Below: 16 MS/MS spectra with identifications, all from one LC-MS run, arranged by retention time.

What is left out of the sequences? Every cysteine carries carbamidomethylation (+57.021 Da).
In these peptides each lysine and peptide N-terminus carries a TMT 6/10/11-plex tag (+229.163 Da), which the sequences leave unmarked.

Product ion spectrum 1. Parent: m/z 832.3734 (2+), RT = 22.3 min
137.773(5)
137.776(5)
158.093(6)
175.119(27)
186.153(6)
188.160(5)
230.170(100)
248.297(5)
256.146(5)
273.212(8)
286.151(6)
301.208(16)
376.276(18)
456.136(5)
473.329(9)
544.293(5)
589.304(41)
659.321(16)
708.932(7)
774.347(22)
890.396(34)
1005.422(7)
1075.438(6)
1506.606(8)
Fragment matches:
y1-NH3 158.09
y1 175.12
intact tag 230.17
a1 273.21
y3-NH3 286.15
b1 301.21
b4 544.29
y6 589.30
b5 659.32
b6 774.35
y9 890.40
y10 1005.42
b9 1075.44
Putative peptide: AGGEDDGEDQSAGAR
Confidence: high
Mass error: +2.3 ppm; Protein match: Zinc finger protein 787 (Znf787, Q8BIF9); Protein's organism: Mus musculus

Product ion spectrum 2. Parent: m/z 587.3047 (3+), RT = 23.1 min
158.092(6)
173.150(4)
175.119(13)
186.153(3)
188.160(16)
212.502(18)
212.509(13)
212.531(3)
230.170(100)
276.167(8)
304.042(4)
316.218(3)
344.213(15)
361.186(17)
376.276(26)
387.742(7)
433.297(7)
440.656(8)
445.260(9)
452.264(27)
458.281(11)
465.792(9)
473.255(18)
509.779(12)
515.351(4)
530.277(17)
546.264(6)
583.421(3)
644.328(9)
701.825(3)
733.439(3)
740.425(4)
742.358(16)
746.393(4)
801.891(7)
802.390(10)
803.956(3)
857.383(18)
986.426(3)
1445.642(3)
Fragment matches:
intact tag 230.17
a1 316.22
b1 344.21
y1 376.28
y4^2 387.74
a2 445.26
y5^2 452.26
b2 473.26
y6^2 509.78
y2-NH3 515.35
b3 530.28
y9^2 644.33
b5 742.36
b6 857.38
b7 986.43
Putative peptide: NEGPDDEQNRK
Confidence: very high
Mass error: +1.2 ppm; Protein match: Palmdelphin (Palmd, Q9JHU2); Protein's organism: Mus musculus

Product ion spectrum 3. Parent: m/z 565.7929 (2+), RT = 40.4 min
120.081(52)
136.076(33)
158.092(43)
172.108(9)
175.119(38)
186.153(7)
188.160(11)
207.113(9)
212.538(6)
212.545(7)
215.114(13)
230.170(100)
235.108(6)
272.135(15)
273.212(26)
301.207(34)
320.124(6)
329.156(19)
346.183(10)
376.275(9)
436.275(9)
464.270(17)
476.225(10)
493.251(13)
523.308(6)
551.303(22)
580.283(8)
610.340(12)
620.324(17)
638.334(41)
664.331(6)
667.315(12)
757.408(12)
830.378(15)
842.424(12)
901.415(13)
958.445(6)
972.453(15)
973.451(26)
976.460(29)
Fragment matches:
immonium F 120.08
immonium Y 136.08
y1-NH3 158.09
y1 175.12
int. SF-CO 207.11
y2-NH3 215.11
intact tag 230.17
int. SF 235.11
y3-NH3 272.14
a1 273.21
b1 301.21
y4-NH3 329.16
y4 346.18
a2 436.28
b2 464.27
y5-NH3 476.23
y5 493.25
a3 523.31
b3 551.30
y6 580.28
a4 610.34
b4-H2O 620.32
b4 638.33
y7 667.32
y8 830.38
b6 842.42
Putative peptide: AYSSFGGGR
Confidence: very high
Mass error: -0.6 ppm

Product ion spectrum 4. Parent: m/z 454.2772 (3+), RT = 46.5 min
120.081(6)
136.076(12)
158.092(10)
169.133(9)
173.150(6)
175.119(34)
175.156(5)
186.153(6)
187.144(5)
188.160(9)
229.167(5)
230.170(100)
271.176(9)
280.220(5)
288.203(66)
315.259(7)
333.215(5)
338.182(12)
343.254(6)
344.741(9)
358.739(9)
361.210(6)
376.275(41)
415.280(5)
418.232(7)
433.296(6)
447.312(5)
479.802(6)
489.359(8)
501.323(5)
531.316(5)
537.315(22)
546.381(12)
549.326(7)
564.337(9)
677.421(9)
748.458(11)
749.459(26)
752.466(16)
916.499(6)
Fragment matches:
y1-NH3 158.09
y1 175.12
intact tag 230.17
y2-NH3 271.18
y2 288.20
b2^2 358.74
b3^2 415.28
b4^2 479.80
b5^2 537.32
Putative peptide: KELEDLR
Confidence: very high
Mass error: -2.2 ppm

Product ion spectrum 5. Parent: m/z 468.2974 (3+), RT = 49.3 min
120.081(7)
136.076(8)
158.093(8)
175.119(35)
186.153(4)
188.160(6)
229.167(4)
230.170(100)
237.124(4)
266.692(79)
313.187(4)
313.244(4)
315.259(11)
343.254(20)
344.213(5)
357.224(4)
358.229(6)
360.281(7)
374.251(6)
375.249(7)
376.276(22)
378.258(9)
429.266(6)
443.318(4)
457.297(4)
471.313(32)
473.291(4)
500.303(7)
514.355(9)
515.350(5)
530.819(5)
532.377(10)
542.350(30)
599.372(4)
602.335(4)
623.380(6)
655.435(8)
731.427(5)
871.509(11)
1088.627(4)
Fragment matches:
y1-NH3 158.09
y1 175.12
intact tag 230.17
y2^2 266.69
int. QAI 313.19
a1 315.26
b1 343.25
a2 443.32
b2 471.31
int. DK 473.29
a3 514.36
y2-NH3 515.35
y7^2 530.82
y2 532.38
b3 542.35
b4 655.44
y4-NH3 731.43
b6 871.51
Putative peptide: LQAITDKR
Confidence: very high
Mass error: -0.4 ppm; Protein match: Palmdelphin (Palmd, Q9JHU2); Protein's organism: Mus musculus

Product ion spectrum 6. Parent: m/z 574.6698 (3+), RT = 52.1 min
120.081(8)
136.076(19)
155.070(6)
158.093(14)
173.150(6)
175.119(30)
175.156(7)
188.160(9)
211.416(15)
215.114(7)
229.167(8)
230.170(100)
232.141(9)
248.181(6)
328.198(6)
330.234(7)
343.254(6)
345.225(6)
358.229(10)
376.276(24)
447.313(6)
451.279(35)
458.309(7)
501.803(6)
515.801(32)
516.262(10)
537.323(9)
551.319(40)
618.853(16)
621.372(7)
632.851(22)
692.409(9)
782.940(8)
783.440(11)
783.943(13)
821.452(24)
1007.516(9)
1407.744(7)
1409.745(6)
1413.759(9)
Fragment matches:
immonium Y 136.08
y1-NH3 158.09
y1 175.12
y2-NH3 215.11
intact tag 230.17
y2 232.14
y3-NH3 328.20
a1 330.23
y3 345.23
b1 358.23
b4^2 451.28
y4 458.31
b5^2 515.80
b6^2 551.32
y5 621.37
b7^2 632.85
y6 692.41
y7 821.45
y9 1007.52
Putative peptide: QKADEAYLIGR
Confidence: very high
Mass error: -0.1 ppm

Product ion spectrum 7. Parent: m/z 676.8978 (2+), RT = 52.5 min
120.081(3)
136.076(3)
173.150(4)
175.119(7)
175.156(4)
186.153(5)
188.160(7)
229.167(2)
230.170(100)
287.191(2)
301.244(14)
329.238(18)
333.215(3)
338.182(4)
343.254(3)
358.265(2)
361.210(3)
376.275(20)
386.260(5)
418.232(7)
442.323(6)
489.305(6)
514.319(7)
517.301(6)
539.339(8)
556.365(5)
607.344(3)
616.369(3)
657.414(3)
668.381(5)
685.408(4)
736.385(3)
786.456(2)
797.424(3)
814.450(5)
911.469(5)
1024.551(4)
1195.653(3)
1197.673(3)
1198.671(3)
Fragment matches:
immonium Y 136.08
intact tag 230.17
a1 301.24
b1 329.24
y1-H2O 358.27
y1 376.28
b2 442.32
y2 539.34
b3 556.37
a4 657.41
y3 668.38
b4 685.41
a5 786.46
y4 797.42
b5 814.45
y5 911.47
y6 1024.55
Putative peptide: VINEEYK
Confidence: very high
Mass error: +4.2 ppm

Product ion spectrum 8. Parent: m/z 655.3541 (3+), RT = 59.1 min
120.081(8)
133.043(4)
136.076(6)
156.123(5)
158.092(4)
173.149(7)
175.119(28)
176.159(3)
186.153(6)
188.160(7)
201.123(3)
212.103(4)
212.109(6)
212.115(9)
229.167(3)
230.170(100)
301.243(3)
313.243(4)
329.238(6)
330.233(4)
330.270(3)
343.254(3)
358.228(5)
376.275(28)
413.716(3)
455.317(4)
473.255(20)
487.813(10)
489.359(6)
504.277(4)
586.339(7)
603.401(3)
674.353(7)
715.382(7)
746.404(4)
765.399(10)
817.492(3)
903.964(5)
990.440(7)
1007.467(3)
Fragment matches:
immonium C(cam) 133.04
y1-NH3 158.09
y1 175.12
intact tag 230.17
a1 330.23
b1 358.23
b2 473.26
y6^2 487.81
y4 504.28
b3 586.34
b7^2 674.35
b4 715.38
y10^2 746.40
b9-H2O^2 765.40
b6 990.44
Putative peptide: QDLECDKISLER
Confidence: very high
Mass error: -2.3 ppm

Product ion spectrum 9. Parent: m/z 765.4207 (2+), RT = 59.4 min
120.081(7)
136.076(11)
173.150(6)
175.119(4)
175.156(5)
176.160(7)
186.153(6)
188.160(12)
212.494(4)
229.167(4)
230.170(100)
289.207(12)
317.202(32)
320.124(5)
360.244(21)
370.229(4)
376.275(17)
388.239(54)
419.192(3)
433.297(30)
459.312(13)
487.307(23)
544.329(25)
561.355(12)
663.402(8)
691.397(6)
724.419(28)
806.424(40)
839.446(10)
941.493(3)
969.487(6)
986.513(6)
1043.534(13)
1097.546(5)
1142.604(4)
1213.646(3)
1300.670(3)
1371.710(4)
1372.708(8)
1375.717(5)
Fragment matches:
immonium F 120.08
immonium Y 136.08
intact tag 230.17
a1 289.21
b1 317.20
int. GFD 320.12
a2 360.24
b2-H2O 370.23
y1 376.28
b2 388.24
int. VGFD 419.19
y2 433.30
a3 459.31
b3 487.31
b4 544.33
y3 561.36
a5 663.40
b5 691.40
y4 724.42
b6 806.42
y5 839.45
a7 941.49
b7 969.49
y6 986.51
y7 1043.53
b8 1097.55
y8 1142.60
y9 1213.65
Putative peptide: SAVGFDYQGK
Confidence: very high
Mass error: -1.5 ppm; Protein match: Src substrate cortactin (Cttn, Q60598); Protein's organism: Mus musculus

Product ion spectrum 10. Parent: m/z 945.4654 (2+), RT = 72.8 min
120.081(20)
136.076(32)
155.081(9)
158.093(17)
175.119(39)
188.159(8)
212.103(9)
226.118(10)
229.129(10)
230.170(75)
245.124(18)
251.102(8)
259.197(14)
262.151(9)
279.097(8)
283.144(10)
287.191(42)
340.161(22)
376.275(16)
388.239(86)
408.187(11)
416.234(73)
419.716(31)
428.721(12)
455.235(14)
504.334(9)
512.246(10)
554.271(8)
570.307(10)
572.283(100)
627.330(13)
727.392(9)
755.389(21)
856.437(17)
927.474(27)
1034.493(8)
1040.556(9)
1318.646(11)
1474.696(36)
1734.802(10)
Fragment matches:
immonium F 120.08
immonium Y 136.08
int. PG 155.08
y1-NH3 158.09
y1 175.12
int. PGG 212.10
intact tag 230.17
y2-NH3 245.12
int. YS 251.10
a1 259.20
y2 262.15
int. YD 279.10
b1 287.19
int. PGGQ 340.16
a2 388.24
y3-NH3 408.19
b2 416.23
int. PGGQTA 512.25
y4-H2O 554.27
b4 570.31
y4 572.28
b5 627.33
a6 727.39
b6 755.39
b7 856.44
b8 927.47
y8 1034.49
b9 1040.56
b11 1318.65
y13 1474.70
Putative peptide: GEPGGQTALYDFYSR
Confidence: very high
Mass error: +0.2 ppm; Protein match: Phenazine biosynthesis-like domain-containing protein 2 (Pbld2, Q9CXN7); Protein's organism: Mus musculus

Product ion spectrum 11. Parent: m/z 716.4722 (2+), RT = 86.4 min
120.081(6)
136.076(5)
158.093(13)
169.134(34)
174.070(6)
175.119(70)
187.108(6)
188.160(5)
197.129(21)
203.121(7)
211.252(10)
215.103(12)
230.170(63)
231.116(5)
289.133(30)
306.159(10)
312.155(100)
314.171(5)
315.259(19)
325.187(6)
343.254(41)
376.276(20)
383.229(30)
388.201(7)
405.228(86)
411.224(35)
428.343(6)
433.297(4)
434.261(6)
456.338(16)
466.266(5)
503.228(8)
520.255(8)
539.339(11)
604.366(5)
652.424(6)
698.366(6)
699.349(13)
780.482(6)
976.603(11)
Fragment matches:
immonium Y 136.08
intact tag 230.17
a1 315.26
b1 343.25
y1 376.28
a2 428.34
b2 456.34
y2 539.34
y3 652.42
y5 780.48
y7 976.60
Putative peptide: LLPVGALYK
Confidence: very high
Mass error: +2.2 ppm; Protein match: 6-pyruvoyl tetrahydrobiopterin synthase (Pts, Q9R1Z7); Protein's organism: Mus musculus

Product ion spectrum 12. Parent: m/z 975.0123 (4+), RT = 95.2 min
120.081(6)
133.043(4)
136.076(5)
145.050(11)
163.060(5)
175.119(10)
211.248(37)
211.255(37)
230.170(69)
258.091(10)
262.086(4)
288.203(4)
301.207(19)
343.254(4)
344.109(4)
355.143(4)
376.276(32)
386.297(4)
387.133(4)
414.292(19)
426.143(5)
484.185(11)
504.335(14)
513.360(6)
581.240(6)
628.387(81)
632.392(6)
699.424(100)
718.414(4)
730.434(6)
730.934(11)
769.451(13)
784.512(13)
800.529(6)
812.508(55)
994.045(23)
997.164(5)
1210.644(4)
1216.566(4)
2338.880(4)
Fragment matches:
immonium F 120.08
immonium C(cam) 133.04
intact tag 230.17
int. PC 258.09
b1 301.21
int. PPC 355.14
y1 376.28
a2 386.30
int. PCE 387.13
b2 414.29
int. PPCE 484.19
y2 504.34
b3 513.36
int. PPPCE 581.24
b4 628.39
y3 632.39
b5 699.42
y7^2 730.43
y4 769.45
a6 784.51
b6 812.51
y12^2 994.05
Putative peptide: AIVDALPPPCESACSLPTDVDKWFHQQK
Confidence: high
Mass error: -0.2 ppm; Protein match: Inorganic pyrophosphatase (Ppa1, Q9D819); Protein's organism: Mus musculus

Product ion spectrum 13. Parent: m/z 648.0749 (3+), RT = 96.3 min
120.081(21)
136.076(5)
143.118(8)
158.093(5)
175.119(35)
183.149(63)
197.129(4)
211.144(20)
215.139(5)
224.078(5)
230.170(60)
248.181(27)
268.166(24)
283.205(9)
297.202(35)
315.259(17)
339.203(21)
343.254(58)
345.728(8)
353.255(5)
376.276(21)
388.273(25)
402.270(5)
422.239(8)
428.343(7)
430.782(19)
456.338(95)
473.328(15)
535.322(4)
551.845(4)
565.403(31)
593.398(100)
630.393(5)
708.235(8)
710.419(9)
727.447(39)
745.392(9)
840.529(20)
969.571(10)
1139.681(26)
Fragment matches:
y1-NH3 158.09
y1 175.12
int. PL-CO 183.15
int. TL-H2O 197.13
int. PL 211.14
int. TL 215.14
intact tag 230.17
int. PLG 268.17
b3^2 297.20
a1 315.26
int. PLQ 339.20
b1 343.25
b4^2 345.73
b5^2 402.27
a2 428.34
b6^2 430.78
b2 456.34
b8^2 551.85
a3 565.40
b3 593.40
y5 630.39
y6-NH3 710.42
y6 727.45
y7 840.53
y8 969.57
y10 1139.68
Putative peptide: LLHPLGIELPLQTLR
Confidence: very high
Mass error: +2.6 ppm; Protein match: Peroxisomal sarcosine oxidase (Pipox, Q9D826); Protein's organism: Mus musculus

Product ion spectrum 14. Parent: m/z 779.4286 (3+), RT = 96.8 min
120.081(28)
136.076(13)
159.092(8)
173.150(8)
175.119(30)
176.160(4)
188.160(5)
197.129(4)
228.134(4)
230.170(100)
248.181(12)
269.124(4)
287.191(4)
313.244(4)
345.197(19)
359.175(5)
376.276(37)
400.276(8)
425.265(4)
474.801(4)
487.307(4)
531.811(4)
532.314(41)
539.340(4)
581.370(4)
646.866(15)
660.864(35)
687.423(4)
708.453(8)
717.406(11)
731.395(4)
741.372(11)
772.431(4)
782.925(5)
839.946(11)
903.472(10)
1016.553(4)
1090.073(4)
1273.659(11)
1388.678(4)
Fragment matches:
immonium F 120.08
y1 175.12
int. NI 228.13
intact tag 230.17
b1 345.20
int. IMN 359.18
b3^2 425.27
b4^2 474.80
b5^2 532.31
b7^2 660.86
b8^2 717.41
y6 772.43
b9^2 782.93
b10^2 839.95
y7 903.47
y8 1016.55
y10 1273.66
y11 1388.68
Putative peptide: DFKVDQEIMNIIQER
Confidence: very high
Mass error: +1.2 ppm; Protein match: NADH dehydrogenase [ubiquinone] 1 beta subcomplex subunit 10 (Ndufb10, Q9DCS9); Protein's organism: Mus musculus

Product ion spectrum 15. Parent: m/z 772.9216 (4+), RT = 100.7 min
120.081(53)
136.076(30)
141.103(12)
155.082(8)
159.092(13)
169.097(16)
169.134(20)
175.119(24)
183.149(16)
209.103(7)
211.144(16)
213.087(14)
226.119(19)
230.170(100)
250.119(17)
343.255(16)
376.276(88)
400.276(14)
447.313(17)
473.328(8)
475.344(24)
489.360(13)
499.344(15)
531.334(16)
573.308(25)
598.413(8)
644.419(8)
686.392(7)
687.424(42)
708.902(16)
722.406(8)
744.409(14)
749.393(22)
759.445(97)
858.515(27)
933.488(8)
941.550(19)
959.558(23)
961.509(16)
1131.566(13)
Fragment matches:
immonium F 120.08
immonium W 159.09
y1 175.12
intact tag 230.17
b1 343.26
b3 531.33
b4 644.42
y10^2 749.39
b5 759.45
b6 858.52
b7-H2O 941.55
b7 959.56
y14^2 961.51
Putative peptide: LSTLDVTHAPLVDKFWQFGGNER
Confidence: high
Mass error: +0.8 ppm; Protein match: Glycine N-acyltransferase-like protein (Gm4952, Q5FW57); Protein's organism: Mus musculus

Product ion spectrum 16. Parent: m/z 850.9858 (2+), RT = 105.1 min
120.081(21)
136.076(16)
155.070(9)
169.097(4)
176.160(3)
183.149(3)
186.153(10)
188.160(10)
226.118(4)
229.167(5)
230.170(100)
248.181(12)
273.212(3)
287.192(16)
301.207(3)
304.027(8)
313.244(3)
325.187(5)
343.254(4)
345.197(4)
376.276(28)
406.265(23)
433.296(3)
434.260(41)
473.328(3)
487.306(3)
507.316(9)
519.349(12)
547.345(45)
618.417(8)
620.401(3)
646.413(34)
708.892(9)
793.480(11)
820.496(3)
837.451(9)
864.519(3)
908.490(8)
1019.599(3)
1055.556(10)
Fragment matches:
immonium F 120.08
intact tag 230.17
b1 287.19
y1 376.28
a2 406.27
b2 434.26
y2 507.32
a3 519.35
b3 547.35
a4 618.42
y3 620.40
b4 646.41
b5 793.48
y5 837.45
b6 864.52
y6 908.49
y7 1055.56
Putative peptide: GFLVFAGCLMK
Confidence: very high
Mass error: +0.7 ppm; Protein match: D-beta-hydroxybutyrate dehydrogenase, mitochondrial (Bdh1, Q80XN0); Protein's organism: Mus musculus

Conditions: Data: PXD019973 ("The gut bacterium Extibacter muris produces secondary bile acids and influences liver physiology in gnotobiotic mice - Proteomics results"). Source organism: Mus musculus. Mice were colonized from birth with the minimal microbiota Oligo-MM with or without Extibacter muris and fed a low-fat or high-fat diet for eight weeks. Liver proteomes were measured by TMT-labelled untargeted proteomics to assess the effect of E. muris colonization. The protein sample was treated with trypsin for digestion. Note that the instrument was Q Exactive HF.